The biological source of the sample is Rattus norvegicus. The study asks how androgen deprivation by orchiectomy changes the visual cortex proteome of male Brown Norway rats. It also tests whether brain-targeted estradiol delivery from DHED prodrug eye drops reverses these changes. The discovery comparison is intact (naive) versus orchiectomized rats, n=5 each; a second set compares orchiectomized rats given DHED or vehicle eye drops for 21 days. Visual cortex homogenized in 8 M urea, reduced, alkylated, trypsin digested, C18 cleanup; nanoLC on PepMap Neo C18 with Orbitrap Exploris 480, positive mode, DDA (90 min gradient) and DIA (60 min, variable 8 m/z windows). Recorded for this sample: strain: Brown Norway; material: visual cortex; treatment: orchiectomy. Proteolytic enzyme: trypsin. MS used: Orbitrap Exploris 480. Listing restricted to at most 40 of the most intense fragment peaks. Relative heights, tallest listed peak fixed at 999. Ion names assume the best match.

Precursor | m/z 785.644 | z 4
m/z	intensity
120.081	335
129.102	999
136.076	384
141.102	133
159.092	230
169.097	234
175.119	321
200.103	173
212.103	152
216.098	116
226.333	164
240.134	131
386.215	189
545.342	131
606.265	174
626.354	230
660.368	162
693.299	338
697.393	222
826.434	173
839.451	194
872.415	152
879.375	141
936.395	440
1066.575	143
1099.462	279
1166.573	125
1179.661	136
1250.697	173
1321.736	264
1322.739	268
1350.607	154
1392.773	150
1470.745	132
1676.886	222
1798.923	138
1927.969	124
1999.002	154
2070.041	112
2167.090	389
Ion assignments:
175.119 → y1 +R
545.342 → y5
660.368 → y6 +D
1166.573 → y10
1676.886 → y15
1470.745 → y26(2+)
200.103 → b2 +AQ
1350.607 → b12
120.081 → imm F
136.076 → imm Y
Leading candidate: AQFLDHEIDGSHLPALTKEDYVDLGVTR
Match probability: 90%
Backbone bonds with an ion: 7 of 27
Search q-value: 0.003
Protein's organism: Rattus norvegicus
Neutral mass: 3138.547 Da
Order not shown by the fragments: A1-Q2, F3-H12, P14-K18, E19-V22, L24-T27
Probable co-eluting peptide: LTESPC[Carbamidomethyl]ALVASQYGWSGNMER, charge 3, m/z 786.03; its peaks: y5 606.265, y6 693.299, b8 872.415, y7 879.375, y8 936.395, y9 1099.462